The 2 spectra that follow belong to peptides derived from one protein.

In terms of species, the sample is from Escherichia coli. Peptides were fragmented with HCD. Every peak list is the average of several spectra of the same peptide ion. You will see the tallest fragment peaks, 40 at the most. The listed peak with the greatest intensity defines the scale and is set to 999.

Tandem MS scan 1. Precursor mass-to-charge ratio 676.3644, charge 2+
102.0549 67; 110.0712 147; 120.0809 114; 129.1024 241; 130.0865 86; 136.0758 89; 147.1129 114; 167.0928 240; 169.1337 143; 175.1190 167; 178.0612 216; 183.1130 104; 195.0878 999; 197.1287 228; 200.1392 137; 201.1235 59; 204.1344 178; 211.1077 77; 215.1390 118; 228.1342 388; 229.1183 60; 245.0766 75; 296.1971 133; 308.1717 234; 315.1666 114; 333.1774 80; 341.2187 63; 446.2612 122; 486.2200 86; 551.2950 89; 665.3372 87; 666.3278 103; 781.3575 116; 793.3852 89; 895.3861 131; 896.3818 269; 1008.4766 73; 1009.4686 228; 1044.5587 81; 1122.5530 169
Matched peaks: 195.0878 b2; 129.1024 y1-H2O; 167.0928 a2; 308.1717 b3; 204.1344 y2; 110.0712 immonium H; 446.2612 y4; 315.1666 y3-H2O; 147.1129 y1; 793.3852 b8; 130.0865 y1-NH3; 1044.5587 y10; 333.1774 y3; 102.0549 immonium E
First choice: GHIAGIDEILEGK
Chance of being right: 99%

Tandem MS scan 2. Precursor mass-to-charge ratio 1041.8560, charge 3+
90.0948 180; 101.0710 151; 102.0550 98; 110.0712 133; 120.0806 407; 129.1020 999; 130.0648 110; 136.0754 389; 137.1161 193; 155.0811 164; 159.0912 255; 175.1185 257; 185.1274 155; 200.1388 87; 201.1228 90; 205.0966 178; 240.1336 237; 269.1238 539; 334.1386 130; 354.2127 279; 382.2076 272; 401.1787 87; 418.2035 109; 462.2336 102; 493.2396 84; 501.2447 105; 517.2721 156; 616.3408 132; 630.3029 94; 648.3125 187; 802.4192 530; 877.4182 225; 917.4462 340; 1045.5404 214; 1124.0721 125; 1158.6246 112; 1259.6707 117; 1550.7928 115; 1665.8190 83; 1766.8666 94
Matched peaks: 269.1238 internal PGN; 802.4192 y6; 120.0806 immonium F; 136.0754 immonium Y; 917.4462 y7; 382.2076 internal PGNI; 175.1185 y1; 159.0912 immonium W; 877.4182 b7; 1045.5404 y8; 648.3125 b5; 205.0966 b2; 155.0811 internal PG; 517.2721 y4; 101.0710 immonium Q; 616.3408 y5; 334.1386 b3; 1124.0721 y20²⁺; 1259.6707 y10; 1550.7928 y13; 1158.6246 y9; 418.2035 y3; 501.2447 internal GEKW; 462.2336 b4; 102.0550 immonium E; 630.3029 b5-H2O; 1766.8666 y15; 201.1228 internal VT; 401.1787 y3-NH3; 1665.8190 y14
First choice: FGEKWTQPGNIVTN(+0.98)GAYTLKDWVVNER
Chance of being right: 99%

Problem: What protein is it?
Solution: Periplasmic oligopeptide-binding protein OppA (oppA, P23843).

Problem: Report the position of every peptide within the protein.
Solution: GHIAGIDEILEGK (142-154), FGEKWTQPGNIVTNGAYTLKDWVVNER (201-227).

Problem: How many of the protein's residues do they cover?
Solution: 40 of its 543 residues (7%).